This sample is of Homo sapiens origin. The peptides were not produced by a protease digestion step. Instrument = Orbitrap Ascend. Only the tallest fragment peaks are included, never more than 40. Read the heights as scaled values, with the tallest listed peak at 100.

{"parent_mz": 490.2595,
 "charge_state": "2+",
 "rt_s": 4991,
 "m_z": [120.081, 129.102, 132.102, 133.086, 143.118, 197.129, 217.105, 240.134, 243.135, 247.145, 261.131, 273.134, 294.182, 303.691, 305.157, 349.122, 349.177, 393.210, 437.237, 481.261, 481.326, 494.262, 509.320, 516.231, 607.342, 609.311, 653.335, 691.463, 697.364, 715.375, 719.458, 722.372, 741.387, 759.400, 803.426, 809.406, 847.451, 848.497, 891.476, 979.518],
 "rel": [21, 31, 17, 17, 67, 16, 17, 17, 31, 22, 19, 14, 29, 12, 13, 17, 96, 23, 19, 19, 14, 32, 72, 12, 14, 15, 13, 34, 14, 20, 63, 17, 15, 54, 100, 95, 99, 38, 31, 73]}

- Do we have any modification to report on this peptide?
  The answer is no.

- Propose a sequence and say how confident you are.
  GLSDIAEKF, 99%

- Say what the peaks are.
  [(294.182, "y2"), (494.262, "y4"), (607.342, "y5"), (722.372, "y6"), (809.406, "y7"), (240.134, "b3-H2O"), (143.118, "a2"), (120.081, "immonium F")]

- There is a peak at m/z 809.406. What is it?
  m/z: 809.406 | Ion: y7 | Description: the last 7 residues (SDIAEKF), charge 1+

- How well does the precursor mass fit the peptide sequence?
  From the calculated m/z, 490.2584, an error of +2.3 ppm follows.

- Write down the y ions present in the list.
  y2, y4, y5, y6 and y7.